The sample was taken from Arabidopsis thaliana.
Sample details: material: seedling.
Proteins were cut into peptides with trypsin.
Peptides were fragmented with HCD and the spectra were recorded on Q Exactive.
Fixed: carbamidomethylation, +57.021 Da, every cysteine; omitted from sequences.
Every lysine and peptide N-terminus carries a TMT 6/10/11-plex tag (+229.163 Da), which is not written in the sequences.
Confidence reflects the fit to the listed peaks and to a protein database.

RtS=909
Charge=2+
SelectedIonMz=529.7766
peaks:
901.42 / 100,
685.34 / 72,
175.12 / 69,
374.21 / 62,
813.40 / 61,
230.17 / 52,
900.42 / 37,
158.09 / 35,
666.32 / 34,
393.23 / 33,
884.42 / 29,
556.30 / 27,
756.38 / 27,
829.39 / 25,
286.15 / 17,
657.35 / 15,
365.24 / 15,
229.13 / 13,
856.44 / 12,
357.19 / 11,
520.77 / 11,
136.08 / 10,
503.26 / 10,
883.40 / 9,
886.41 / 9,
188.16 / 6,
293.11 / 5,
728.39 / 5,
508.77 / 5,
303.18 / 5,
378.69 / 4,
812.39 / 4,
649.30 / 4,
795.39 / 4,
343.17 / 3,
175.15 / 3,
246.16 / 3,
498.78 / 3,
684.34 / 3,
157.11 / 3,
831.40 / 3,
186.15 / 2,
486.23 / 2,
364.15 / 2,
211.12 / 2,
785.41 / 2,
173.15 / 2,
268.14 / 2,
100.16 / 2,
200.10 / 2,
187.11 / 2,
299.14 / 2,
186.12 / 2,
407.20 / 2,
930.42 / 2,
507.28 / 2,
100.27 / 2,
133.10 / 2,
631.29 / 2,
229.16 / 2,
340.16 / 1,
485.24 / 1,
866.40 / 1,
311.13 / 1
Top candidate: YYEAGAR
Certainty: 0.99
Theoretical neutral mass: 1057.5395 Da; Error: -0.9 ppm; Matched intensity: 68%; Cleavages seen: 6 of 6; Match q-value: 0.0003; Observed mass: 1057.539 Da; Stretches of unproven order: none
Peak labels:
imm Y 136.08
y1-H2O 157.11
y1-NH3 158.09
y1 175.12
internal AGA 200.10
y2-NH3 229.13
intact tag 230.17
y2 246.16
y3-NH3 286.15
internal YE 293.11
y3 303.18
y4-NH3 357.19
internal YEA 364.15
a1 365.24
y4 374.21
b1 393.23
y5-H2O 485.24
y5-NH3 486.23
y5 503.26
precursor-H2O²⁺ 520.77
b2 556.30
y6-NH3 649.30
a3 657.35
y6 666.32
b3 685.34
a4 728.39
b4 756.38
a5 785.41
b5-H2O 795.39
b5 813.40